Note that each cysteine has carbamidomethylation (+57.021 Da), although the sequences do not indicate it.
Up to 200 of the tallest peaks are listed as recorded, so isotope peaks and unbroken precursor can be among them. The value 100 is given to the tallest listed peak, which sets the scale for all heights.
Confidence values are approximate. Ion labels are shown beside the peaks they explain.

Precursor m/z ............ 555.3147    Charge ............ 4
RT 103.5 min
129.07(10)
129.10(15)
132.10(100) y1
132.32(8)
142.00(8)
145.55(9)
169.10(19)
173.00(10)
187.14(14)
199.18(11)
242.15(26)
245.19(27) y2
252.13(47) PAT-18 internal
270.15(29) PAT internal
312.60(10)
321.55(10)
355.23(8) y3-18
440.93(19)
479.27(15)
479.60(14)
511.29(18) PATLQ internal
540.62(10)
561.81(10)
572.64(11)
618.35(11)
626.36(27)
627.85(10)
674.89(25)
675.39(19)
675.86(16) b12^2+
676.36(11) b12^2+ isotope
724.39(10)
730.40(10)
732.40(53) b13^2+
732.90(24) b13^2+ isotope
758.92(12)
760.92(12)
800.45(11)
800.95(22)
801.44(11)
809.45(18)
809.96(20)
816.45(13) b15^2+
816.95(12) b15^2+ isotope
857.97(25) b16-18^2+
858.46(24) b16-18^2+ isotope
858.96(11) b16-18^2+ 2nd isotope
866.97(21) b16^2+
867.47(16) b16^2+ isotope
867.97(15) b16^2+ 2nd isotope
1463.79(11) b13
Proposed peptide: DPHKSSEITKNLLPATLQLI, fairly high
PTMs: none | Elemental formula: C99H168N26O31 | Calculated monoisotopic mass: 2217.2369 Da | Matched intensity: 52% | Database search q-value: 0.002 | Residues whose order the peaks leave open: D1-L12, P14-A15, L17-Q18

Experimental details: The proteins had been digested by Asp-N. Tandem mass spectra were obtained on Orbitrap Exploris 480 by means of HCD fragmentation.